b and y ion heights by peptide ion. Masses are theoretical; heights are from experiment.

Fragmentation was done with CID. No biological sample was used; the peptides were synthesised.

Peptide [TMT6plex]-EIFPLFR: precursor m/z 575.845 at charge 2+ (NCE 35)
(175.12 0.16) (y1)
(322.19 0.04) (y2)
(359.21 0.50) (b1)
(435.27 0.02) (y3)
(472.30 0.45) (b2)
(532.32 0.27) (y4)
(619.37 1.00) (b3)
(679.39 0.34) (y5)
(716.42 0.12) (b4)
(792.48 0.54) (y6)
(829.50 0.89) (b5)
(976.57 0.39) (b6)

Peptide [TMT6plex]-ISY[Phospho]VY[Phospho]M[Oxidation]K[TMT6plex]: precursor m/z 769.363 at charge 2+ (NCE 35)
(343.25 1.00) (b1)
(376.28 0.55) (y1)
(430.29 0.31) (b2)
(433.21 0.03) (y4++)
(523.31 0.13) (y2)
(554.72 0.02) (y5++)
(598.24 0.04) (y6++)
(673.32 0.27) (b3)
(772.38 0.04) (b4)
(865.41 0.31) (y4)
(1015.41 0.28) (b5)
(1108.44 0.28) (y5)
(1162.45 0.27) (b6)
(1195.47 0.97) (y6)

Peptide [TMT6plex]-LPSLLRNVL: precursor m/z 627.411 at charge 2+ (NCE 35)
(231.17 0.03) (y2)
(343.25 0.37) (b1)
(440.31 0.01) (b2)
(455.31 0.16) (b6++)
(456.29 0.02) (y8++)
(501.31 0.02) (y4)
(512.33 0.40) (b7++)
(527.34 0.03) (b3)
(561.86 0.18) (b8++)
(614.40 0.02) (y5)
(640.42 0.09) (b4)
(727.48 0.01) (y6)
(753.51 0.10) (b5)
(814.51 0.02) (y7)
(911.57 1.00) (y8)

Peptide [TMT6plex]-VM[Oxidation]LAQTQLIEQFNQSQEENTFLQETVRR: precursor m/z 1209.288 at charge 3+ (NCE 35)
(632.34 0.50) (y10++)
(696.87 0.50) (y11++)
(1127.55 0.75) (y18++)
(1243.73 0.25) (b9)
(1369.18 0.25) (y22++)
(1372.77 0.25) (b10)
(1483.73 0.50) (y24++)
(1519.25 1.00) (y25++)
(1575.79 0.75) (y26++)
(1649.31 0.50) (y27++)
(1649.82 0.75) (y13)
(1726.37 0.50) (b27++)

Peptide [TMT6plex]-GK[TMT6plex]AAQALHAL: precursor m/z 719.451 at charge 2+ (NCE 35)
(340.20 0.08) (y3)
(453.28 0.02) (y4)
(457.79 0.05) (b5++)
(493.31 0.19) (b6++)
(524.32 0.02) (y5)
(549.86 0.38) (b7++)
(576.36 0.01) (y9++)
(618.38 0.80) (b8++)
(644.45 0.03) (b2)
(652.38 0.01) (y6)
(653.90 1.00) (b9++)
(786.52 0.03) (b4)
(914.58 0.05) (b5)
(985.62 0.09) (b6)
(1098.70 0.30) (b7)

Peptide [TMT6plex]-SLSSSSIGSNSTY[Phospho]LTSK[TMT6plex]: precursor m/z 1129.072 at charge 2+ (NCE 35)
(317.20 0.03) (b1)
(376.28 0.28) (y1)
(430.29 0.22) (b2)
(463.31 0.30) (y2)
(517.32 0.28) (b3)
(564.36 0.38) (y3)
(604.35 0.15) (b4)
(655.32 0.01) (y9++)
(677.44 0.33) (y4)
(683.83 0.02) (y10++)
(691.38 0.27) (b5)
(740.37 0.06) (y11++)
(778.41 0.56) (b6)
(783.88 0.02) (y12++)
(827.40 0.04) (y13++)
(870.92 0.03) (y14++)
(891.50 0.77) (b7)
(914.43 0.06) (y15++)
(920.47 0.22) (y5)
(948.52 0.46) (b8)
(970.97 0.05) (y16++)
(1021.52 0.34) (y6)
(1035.55 0.35) (b9)
(1108.55 0.38) (y7)
(1149.59 0.35) (b10)
(1222.59 0.26) (y8)
(1236.63 0.14) (b11)
(1309.62 0.31) (y9)
(1337.67 0.13) (b12)
(1366.65 1.00) (y10)
(1479.73 0.25) (y11)
(1566.76 0.17) (y12)
(1580.70 0.07) (b13)
(1653.79 0.22) (y13)
(1693.79 0.15) (b14)
(1740.83 0.19) (y14)
(1794.84 0.03) (b15)
(1827.86 0.14) (y15)
(1881.87 0.04) (b16)
(1940.94 0.06) (y16)